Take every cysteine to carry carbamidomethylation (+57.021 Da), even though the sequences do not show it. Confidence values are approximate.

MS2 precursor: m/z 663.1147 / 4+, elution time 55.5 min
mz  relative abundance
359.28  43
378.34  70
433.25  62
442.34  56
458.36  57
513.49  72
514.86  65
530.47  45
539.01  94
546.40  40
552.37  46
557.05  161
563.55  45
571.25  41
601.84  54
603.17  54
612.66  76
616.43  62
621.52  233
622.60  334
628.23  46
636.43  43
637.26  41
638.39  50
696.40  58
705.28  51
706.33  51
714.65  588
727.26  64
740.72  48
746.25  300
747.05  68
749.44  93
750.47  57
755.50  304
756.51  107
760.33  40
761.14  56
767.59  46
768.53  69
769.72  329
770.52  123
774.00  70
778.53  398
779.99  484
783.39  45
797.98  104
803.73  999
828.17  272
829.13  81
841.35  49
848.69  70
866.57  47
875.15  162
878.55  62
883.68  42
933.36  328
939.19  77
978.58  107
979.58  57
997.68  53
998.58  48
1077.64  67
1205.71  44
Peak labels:
mz,ion
359.28,y3
458.36,y4
539.01,b11-H2O++
557.05,y10++
621.52,y11++
622.60,y16+++
638.39,b7-H2O
714.65,y12++
746.25,y20+++
755.50,y7
756.51,y7 isotope
769.72,b14++
778.53,y13++
779.99,y21+++
803.73,y22+++
828.17,y14++
866.57,y8-NH3
875.15,b16-H2O++
883.68,y8
933.36,y16++
978.58,b10-NH3
979.58,b10-NH3 isotope
997.68,y17++
1077.64,b11-NH3
Putative peptide: QLATGGKEPLVQWENDKPTVVALR 0.99
Mods: none
Elemental formula: C118H193N33O36
Theoretical neutral mass: 2648.4286 Da
Mass error: +0.4 ppm
Explained intensity: 70%
Measured neutral mass: 2648.430 Da
Residues the ladder does not order: Q1-L2, G5-K7, P9-L10, N15-D16, P18-V20, A22-R24

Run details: Enzymatic digestion was performed using trypsin. Fragment m/z values are accurate only to about 0.5.